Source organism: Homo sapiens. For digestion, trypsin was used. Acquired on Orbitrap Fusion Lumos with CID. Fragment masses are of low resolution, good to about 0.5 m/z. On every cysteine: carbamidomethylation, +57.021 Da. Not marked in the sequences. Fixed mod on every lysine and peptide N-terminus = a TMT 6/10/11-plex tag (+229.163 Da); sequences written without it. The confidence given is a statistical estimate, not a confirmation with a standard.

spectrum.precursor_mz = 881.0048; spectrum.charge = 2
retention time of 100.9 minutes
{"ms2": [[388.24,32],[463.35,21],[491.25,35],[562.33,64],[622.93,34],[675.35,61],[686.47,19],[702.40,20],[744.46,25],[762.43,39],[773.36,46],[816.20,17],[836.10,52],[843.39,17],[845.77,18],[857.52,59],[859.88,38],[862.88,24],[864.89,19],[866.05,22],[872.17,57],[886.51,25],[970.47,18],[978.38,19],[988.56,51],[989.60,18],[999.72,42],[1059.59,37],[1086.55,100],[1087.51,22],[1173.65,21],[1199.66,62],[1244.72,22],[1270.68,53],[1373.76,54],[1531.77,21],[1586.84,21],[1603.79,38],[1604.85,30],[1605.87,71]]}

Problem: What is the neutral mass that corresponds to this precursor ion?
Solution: Using (m/z − 1.00728) × 2, the mass is 1759.995 Da.

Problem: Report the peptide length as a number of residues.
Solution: It has 16 residues.

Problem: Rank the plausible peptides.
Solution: GGFALSLLANAEAAAR (99%)

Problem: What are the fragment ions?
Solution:
388.24,y4
463.35,a3
491.25,b3
562.33,b4
675.35,b5
702.40,y7
744.46,b6-H2O
762.43,b6
773.36,y8
857.52,b7-H2O
872.17,parent-H2O^2
886.51,y9
970.47,b8-H2O
988.56,b8
989.60,b8 M+1
999.72,y10
1059.59,b9
1086.55,y11
1087.51,y11 M+1
1173.65,b10
1199.66,y12
1244.72,b11
1270.68,y13
1373.76,b12
1586.84,b15

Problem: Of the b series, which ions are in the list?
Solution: b3, b4, b5, b6, b8, b9, b10, b11, b12 and b15.

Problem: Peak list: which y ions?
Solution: y4, y7, y8, y9, y10, y11, y12 and y13.